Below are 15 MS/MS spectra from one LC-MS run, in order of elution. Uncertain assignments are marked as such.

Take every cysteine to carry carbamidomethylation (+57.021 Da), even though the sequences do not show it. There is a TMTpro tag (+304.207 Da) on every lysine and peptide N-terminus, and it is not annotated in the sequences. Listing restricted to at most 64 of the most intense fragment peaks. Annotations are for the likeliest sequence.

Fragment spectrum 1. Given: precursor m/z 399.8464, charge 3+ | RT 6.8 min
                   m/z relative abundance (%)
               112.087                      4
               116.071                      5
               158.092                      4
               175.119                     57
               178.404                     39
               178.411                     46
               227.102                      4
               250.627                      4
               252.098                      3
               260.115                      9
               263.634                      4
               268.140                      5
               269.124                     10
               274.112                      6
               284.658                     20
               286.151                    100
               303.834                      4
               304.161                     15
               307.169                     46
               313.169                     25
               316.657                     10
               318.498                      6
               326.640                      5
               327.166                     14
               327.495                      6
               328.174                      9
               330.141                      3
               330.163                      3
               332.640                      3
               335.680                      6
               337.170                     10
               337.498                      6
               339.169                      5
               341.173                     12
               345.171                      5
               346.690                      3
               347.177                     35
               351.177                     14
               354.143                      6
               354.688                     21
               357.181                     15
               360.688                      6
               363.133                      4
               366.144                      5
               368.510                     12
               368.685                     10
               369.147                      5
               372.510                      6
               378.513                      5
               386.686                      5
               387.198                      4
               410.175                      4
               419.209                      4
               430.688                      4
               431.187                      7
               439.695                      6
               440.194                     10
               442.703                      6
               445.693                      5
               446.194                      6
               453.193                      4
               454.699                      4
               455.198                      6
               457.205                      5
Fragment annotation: nothing assigned
Sequence: no confident match
Observed mass: 1196.517 Da

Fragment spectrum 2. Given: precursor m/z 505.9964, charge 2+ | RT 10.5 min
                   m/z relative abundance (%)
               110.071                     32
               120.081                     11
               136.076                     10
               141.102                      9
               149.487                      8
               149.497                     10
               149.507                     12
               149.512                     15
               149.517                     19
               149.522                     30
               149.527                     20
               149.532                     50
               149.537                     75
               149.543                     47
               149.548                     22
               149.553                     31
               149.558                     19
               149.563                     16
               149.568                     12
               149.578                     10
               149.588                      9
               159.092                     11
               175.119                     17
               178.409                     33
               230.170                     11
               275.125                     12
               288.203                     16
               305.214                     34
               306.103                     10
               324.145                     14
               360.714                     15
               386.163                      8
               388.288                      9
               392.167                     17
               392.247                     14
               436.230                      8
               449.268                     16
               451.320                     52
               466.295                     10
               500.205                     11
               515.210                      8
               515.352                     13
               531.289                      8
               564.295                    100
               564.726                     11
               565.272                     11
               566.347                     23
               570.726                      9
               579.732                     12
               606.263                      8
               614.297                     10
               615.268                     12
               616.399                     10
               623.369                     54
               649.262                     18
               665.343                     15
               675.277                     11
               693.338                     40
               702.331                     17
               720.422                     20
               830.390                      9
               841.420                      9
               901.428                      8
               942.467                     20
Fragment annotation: nothing assigned
Sequence: unidentified
Observed mass: 1009.978 Da

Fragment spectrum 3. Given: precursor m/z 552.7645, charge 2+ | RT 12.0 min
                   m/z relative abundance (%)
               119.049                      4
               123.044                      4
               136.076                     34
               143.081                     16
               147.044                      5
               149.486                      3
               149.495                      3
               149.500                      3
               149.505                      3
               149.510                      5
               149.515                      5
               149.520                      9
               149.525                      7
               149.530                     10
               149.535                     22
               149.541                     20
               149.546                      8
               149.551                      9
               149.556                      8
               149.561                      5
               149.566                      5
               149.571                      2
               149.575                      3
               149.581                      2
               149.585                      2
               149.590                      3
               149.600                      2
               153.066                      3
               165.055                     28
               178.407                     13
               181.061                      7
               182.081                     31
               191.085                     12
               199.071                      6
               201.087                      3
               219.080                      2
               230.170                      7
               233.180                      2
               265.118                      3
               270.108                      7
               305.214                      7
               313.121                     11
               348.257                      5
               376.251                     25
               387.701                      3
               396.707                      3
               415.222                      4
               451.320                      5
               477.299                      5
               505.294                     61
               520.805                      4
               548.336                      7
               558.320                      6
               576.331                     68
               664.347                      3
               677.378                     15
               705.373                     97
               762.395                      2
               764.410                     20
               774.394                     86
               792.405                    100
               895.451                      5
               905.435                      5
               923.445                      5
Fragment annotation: nothing assigned
Sequence: no confident match
Observed mass: 1103.514 Da

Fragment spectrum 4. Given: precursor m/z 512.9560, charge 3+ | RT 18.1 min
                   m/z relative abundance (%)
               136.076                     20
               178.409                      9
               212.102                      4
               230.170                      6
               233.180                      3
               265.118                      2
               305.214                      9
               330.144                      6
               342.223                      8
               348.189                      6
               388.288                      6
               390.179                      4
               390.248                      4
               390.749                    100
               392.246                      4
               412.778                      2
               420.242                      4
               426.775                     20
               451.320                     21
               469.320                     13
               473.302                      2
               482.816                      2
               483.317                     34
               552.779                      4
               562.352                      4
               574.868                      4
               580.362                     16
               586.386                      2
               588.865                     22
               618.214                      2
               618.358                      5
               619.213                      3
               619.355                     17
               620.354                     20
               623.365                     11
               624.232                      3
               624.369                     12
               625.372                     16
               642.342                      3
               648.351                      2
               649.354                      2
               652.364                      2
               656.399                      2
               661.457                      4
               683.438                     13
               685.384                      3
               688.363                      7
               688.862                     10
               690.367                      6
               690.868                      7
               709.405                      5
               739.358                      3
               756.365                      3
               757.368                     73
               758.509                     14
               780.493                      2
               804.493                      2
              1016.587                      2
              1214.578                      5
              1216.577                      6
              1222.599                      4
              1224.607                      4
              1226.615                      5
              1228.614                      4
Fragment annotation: nothing assigned
Sequence: unknown
Observed mass: 1535.846 Da

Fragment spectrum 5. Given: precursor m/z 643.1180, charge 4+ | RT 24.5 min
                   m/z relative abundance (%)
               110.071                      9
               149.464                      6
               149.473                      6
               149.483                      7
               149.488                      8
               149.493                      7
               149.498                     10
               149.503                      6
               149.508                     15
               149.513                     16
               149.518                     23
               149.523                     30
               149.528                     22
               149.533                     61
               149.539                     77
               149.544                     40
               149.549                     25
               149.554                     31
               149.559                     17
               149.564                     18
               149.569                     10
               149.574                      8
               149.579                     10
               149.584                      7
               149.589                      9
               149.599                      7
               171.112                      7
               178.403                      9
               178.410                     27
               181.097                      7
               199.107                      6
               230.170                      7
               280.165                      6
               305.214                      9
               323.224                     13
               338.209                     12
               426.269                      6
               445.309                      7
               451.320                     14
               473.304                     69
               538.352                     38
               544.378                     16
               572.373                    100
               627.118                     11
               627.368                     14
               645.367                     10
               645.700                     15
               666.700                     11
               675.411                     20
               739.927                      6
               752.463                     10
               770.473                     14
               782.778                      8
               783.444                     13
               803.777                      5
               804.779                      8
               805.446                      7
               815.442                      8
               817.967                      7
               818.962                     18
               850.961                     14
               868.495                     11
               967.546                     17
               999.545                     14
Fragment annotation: 110.071 = imm H; 305.214 = tag ion; 451.320 = y1; 538.352 = y2; 675.411 = b3; 770.473 = b4-H2O; 805.446 = b8++
Sequence: QEILKEMEHLGDSK (prob. 35%)
Observed mass: 2568.443 Da

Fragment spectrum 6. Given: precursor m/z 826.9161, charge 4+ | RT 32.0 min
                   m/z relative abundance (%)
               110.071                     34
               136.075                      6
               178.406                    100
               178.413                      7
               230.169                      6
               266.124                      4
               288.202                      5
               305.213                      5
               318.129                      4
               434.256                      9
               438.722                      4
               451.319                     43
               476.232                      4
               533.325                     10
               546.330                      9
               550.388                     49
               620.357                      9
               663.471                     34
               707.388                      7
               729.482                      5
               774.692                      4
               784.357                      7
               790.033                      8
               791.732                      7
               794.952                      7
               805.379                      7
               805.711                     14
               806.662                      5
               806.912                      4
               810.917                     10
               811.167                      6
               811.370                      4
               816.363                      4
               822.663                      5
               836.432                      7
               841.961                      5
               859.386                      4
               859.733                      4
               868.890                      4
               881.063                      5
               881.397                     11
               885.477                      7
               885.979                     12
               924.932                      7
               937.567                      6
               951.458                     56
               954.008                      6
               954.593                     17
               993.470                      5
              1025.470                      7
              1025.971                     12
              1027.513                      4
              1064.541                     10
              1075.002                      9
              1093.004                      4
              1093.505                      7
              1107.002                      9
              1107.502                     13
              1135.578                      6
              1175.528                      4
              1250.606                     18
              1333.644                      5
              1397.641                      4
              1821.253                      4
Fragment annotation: nothing assigned
Sequence: not identified
Observed mass: 3303.635 Da

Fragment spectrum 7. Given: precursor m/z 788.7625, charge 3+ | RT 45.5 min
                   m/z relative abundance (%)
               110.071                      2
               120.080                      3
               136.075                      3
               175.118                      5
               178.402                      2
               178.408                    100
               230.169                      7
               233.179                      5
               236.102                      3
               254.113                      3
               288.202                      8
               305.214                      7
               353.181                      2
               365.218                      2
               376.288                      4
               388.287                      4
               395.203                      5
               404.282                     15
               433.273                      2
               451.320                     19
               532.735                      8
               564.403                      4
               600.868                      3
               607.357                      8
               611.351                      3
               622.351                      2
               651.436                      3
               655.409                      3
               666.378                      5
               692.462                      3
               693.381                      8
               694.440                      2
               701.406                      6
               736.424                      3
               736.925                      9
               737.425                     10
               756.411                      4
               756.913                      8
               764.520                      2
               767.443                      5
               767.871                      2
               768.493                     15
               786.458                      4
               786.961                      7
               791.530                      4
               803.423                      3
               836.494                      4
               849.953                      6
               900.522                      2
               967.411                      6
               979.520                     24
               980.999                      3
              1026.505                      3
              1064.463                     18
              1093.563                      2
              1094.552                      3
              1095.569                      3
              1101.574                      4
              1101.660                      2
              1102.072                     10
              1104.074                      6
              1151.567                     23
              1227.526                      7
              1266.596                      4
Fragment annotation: nothing assigned
Sequence: not identified
Observed mass: 2363.266 Da

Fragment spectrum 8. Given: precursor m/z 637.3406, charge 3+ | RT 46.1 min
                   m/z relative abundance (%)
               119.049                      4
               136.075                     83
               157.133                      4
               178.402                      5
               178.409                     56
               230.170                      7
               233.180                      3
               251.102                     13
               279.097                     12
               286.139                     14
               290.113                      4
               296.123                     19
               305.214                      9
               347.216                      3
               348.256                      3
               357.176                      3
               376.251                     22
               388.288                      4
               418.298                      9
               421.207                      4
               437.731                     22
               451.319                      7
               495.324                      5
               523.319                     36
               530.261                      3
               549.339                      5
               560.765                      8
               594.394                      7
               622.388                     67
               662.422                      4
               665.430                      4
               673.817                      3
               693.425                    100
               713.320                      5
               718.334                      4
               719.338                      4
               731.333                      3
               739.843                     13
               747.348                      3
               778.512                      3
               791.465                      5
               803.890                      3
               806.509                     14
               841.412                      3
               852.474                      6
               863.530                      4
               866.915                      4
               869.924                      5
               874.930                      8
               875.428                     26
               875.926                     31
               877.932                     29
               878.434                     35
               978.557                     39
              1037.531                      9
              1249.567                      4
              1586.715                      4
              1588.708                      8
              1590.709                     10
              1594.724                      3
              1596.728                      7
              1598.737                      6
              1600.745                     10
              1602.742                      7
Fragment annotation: nothing assigned
Sequence: no peptide assigned
Observed mass: 1909.000 Da

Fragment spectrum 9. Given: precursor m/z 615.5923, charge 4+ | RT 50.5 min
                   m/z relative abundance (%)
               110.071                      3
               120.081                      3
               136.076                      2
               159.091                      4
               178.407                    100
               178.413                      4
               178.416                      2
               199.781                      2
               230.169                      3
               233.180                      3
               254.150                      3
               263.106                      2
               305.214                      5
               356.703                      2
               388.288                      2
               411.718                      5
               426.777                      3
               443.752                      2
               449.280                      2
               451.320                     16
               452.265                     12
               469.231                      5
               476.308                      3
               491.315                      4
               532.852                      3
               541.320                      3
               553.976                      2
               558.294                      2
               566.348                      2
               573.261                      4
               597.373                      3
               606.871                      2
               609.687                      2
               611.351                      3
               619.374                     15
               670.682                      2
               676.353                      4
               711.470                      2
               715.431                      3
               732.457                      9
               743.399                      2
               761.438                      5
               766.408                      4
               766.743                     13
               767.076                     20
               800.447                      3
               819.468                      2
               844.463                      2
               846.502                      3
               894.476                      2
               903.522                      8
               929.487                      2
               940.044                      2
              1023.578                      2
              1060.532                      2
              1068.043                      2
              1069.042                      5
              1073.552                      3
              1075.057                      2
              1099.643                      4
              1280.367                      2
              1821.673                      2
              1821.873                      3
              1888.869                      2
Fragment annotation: nothing assigned
Sequence: no peptide assigned
Observed mass: 2458.340 Da

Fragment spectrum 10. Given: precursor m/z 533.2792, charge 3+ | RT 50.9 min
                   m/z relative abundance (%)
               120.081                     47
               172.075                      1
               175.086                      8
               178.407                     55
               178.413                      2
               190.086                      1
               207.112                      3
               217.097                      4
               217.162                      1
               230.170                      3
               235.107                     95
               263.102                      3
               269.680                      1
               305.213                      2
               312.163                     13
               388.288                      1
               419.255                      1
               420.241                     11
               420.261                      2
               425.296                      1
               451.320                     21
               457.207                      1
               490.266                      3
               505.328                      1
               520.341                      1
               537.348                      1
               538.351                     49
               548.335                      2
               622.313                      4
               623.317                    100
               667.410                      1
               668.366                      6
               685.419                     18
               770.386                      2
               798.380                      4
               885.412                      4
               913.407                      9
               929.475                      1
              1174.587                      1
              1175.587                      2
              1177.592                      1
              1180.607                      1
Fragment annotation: nothing assigned
Sequence: unidentified
Observed mass: 1596.816 Da

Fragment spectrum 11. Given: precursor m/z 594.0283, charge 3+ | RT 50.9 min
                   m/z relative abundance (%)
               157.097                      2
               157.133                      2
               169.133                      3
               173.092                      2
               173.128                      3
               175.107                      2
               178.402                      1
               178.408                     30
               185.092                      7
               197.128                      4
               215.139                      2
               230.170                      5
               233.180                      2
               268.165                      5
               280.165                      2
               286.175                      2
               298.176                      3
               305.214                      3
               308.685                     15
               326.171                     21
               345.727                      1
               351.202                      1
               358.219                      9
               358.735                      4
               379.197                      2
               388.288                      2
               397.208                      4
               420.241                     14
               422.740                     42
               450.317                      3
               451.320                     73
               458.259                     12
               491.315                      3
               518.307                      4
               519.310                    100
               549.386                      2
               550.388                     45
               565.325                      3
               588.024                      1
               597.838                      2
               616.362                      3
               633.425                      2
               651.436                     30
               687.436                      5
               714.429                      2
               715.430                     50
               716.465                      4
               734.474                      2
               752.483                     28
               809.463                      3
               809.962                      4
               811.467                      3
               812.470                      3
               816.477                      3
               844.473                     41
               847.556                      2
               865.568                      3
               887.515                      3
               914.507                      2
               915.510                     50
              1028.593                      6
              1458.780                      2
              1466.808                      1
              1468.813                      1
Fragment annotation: 169.133 = VP-CO internal; 197.128 = VP internal; 215.139 = LT internal; 268.165 = ALT-H2O internal; 286.175 = ALT internal; 305.214 = tag ion; 326.171 = PVE internal; 397.208 = PVEA internal; 420.241 = b1; 451.320 = y1; 491.315 = a2; 519.310 = b2; 550.388 = y2; 588.024 = p-H2O+++; 616.362 = b3; 633.425 = y3-H2O; 651.436 = y3; 687.436 = a4; 715.430 = b4; 734.474 = y4-H2O; 752.483 = y4; 816.477 = a5; 844.473 = b5; 847.556 = y5-H2O; 865.568 = y5; 887.515 = a6; 915.510 = b6; 1028.593 = b7
Sequence: DVPVEALTTVK (prob. 90%)
PTMs: only the fixed ones
Calculated mass: 1779.0639 Da
Share of listed intensity explained: 73%
Observed mass: 1779.063 Da

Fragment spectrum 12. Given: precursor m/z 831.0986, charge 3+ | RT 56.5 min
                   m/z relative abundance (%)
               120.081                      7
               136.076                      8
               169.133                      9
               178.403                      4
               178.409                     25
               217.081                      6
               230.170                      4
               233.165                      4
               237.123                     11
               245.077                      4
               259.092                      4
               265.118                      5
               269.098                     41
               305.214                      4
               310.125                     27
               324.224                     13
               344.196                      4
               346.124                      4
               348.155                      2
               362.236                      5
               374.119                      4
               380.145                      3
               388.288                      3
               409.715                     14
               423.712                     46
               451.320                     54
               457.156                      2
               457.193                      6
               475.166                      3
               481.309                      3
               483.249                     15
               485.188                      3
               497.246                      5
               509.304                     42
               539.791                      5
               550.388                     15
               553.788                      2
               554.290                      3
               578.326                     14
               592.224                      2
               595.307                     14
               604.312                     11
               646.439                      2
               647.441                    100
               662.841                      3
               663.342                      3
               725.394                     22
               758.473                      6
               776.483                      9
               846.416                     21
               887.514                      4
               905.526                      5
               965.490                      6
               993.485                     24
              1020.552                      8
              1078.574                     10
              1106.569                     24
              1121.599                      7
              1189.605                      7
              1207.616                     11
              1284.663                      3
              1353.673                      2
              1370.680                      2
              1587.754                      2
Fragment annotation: nothing assigned
Sequence: no reliable match
Observed mass: 2490.274 Da

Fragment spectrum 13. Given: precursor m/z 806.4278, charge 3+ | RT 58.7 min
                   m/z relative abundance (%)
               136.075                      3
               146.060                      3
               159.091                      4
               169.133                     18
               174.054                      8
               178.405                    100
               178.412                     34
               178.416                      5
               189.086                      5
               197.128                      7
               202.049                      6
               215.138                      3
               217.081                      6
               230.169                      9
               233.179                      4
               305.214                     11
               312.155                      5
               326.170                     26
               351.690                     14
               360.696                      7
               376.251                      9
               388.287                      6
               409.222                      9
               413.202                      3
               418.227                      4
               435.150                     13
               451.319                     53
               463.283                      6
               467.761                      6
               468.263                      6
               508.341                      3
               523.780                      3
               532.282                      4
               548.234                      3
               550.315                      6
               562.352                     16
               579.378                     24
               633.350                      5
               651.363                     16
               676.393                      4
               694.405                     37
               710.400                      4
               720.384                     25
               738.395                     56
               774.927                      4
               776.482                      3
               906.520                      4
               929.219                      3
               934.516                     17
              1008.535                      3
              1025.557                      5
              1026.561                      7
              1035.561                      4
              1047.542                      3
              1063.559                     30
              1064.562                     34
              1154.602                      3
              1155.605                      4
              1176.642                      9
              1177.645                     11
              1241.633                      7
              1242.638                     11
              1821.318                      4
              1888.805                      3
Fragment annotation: nothing assigned
Sequence: no confident match
Observed mass: 2416.262 Da

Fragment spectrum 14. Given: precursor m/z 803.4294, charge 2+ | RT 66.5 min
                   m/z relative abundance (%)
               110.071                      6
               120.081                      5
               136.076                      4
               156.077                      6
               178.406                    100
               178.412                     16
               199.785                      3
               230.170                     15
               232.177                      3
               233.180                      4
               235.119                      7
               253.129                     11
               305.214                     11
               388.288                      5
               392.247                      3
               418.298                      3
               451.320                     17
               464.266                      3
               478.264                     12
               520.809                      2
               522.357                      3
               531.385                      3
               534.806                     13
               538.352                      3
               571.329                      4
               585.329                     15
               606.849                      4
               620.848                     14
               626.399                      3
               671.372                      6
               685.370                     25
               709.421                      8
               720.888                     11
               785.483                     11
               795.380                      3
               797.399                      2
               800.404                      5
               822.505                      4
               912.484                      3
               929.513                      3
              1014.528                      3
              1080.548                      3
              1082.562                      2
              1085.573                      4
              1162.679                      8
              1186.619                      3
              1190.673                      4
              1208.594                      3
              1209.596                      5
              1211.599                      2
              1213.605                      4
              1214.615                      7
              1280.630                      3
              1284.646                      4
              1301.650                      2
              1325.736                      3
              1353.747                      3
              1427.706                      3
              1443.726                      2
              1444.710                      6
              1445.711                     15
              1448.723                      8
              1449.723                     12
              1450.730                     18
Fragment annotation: nothing assigned
Sequence: unassigned
Observed mass: 1604.844 Da

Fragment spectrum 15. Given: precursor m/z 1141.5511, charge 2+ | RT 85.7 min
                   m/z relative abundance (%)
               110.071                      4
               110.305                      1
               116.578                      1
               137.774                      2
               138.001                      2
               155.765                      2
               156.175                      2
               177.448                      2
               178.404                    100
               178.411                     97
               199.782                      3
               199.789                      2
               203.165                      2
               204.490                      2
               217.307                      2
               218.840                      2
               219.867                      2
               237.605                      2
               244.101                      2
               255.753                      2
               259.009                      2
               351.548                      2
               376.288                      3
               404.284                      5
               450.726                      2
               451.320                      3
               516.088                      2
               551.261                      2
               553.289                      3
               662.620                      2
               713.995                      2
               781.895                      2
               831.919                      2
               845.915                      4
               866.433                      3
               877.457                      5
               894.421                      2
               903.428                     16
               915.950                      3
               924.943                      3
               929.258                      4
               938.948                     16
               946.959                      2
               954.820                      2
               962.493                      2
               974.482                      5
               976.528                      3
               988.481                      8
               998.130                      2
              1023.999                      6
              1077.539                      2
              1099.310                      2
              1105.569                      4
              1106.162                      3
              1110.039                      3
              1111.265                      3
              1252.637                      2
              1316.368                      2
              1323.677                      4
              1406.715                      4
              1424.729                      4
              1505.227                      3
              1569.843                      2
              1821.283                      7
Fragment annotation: nothing assigned
Sequence: not identified
Observed mass: 2281.088 Da

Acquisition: Sample organism: Homo sapiens. For digestion, trypsin was used. The spectra come from Orbitrap Fusion Lumos, and fragmentation was by HCD.